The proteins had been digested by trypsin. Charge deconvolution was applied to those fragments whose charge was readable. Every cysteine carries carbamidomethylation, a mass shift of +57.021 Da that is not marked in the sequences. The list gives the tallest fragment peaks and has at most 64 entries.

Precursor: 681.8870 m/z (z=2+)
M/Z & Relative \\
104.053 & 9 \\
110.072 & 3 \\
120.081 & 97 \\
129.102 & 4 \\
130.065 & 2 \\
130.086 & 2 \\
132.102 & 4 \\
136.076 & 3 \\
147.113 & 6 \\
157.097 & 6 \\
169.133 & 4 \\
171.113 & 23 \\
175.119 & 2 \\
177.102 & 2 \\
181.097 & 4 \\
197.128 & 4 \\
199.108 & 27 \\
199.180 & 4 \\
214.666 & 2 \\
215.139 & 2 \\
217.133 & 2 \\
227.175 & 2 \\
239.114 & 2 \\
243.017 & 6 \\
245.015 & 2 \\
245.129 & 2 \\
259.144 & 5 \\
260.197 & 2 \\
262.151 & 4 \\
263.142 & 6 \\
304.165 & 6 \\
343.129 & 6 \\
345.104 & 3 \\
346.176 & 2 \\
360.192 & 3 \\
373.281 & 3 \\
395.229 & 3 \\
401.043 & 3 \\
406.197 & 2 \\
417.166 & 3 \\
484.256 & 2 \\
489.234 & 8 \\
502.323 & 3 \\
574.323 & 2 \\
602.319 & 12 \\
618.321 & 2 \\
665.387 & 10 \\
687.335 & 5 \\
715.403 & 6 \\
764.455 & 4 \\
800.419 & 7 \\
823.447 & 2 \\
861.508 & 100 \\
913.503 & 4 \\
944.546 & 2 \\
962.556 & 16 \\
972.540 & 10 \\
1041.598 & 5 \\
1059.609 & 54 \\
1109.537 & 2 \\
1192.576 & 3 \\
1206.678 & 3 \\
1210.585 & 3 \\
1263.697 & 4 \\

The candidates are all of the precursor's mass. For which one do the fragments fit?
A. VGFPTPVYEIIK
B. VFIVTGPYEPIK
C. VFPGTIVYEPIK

A (VGFPTPVYEIIK). Matches among the b and y ions: 13 for A, 3 for B and 5 for C.

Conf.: 99%
Marked peaks: 861.51 y7, 120.08 imm F, 1059.61 y9, 199.11 internal-PT, 171.11 internal-PT-CO, 962.56 y8, 602.32 internal-PVYEI, 665.39 y5, 489.23 internal-PVYE, 304.17 b3, 157.10 b2, 147.11 y1, 715.40 internal-PVYEII, 1041.60 y9-H2O, 687.34 internal-PTPVYE, 129.10 a2, 199.18 internal-II-CO, 1263.70 y11, 764.46 y6, 169.13 internal-PV-CO, 181.10 internal-PT-H2O, 197.13 internal-PV, 136.08 imm Y, 1206.68 y10, 502.32 y4, 373.28 y3, 360.19 internal-PVY, 395.23 internal-PTPV, 130.09 y1-NH3, 944.55 y8-H2O, 260.20 y2, 346.18 internal-FPT, 245.13 internal-FP, 406.20 internal-YEI, 217.13 internal-FP-CO, 227.18 internal-II, 484.26 b5-H2O